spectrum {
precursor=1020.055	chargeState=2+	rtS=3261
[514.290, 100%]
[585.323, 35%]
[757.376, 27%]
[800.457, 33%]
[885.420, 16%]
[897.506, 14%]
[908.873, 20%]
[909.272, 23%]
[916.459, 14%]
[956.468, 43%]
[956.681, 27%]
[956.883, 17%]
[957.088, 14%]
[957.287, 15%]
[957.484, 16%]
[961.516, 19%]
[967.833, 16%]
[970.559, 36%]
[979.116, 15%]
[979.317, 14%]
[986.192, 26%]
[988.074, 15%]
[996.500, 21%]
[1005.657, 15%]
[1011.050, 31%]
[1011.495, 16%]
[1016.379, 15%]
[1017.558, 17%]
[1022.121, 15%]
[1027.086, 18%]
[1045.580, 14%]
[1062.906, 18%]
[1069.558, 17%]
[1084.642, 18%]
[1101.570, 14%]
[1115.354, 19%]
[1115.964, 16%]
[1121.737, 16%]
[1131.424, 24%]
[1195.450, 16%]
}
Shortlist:
* SGLGDDLVQALGLSKAPGLEV (90%)
PTMs: none | Molecular formula: C89H151N23O31 | Monoisotopic mass: 2038.0946 Da | Matched intensity: 41% | Bonds covered: 8 of 20 | Protein match: FH1/FH2 domain-containing protein 1 (Fhod1, Q6P9Q4) | Residues: 1177-1197 | Neutral mass: 2038.095 Da | Order not fixed by the main ion series: S1-V8, G12-L13, S14-K15, P17-E20
Annotated peaks: {"y5": 514.290, "b10": 956.468, "y10": 970.559, "y6": 585.323, "y8": 800.457, "precursor-H2O^2+": 1011.050, "b8": 757.376, "b20^2+": 961.516, "b11": 1069.558, "b9": 885.420}

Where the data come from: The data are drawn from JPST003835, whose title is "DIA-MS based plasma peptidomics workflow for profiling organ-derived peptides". The analysed material came from Mus musculus. Recorded for this sample: material: liver; extract: endogenous peptide extract. Sample preparation did not include digestion with a protease. Measured on timsTOF HT.